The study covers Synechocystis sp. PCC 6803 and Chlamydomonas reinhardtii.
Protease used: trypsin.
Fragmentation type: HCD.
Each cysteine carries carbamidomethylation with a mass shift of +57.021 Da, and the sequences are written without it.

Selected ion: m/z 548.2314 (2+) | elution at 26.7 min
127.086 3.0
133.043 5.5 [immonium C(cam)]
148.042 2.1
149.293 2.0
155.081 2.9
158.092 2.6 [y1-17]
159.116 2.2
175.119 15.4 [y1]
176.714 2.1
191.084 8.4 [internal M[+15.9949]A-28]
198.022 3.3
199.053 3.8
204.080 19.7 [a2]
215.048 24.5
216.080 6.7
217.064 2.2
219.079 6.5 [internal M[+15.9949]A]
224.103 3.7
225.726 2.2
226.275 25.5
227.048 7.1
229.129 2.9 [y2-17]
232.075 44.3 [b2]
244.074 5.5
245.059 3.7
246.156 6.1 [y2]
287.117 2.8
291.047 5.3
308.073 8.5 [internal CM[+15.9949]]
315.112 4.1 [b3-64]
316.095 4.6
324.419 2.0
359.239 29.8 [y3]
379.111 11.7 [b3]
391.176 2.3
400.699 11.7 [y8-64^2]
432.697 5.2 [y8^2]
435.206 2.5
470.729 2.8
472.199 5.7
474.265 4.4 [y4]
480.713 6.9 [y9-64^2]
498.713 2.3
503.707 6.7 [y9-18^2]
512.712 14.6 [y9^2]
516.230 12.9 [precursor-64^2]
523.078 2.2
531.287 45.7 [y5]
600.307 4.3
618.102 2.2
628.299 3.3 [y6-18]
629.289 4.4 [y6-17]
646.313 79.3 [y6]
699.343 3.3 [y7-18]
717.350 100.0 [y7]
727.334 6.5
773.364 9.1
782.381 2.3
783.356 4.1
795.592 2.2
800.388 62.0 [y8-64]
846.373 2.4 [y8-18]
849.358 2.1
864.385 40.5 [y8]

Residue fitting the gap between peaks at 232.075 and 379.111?
The residue mass of methionine (M) with oxidation is 147.035, which matches the gap of 147.036.

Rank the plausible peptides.
ACM[+15.9949]AN[+0.9840]GDLAR (0.99)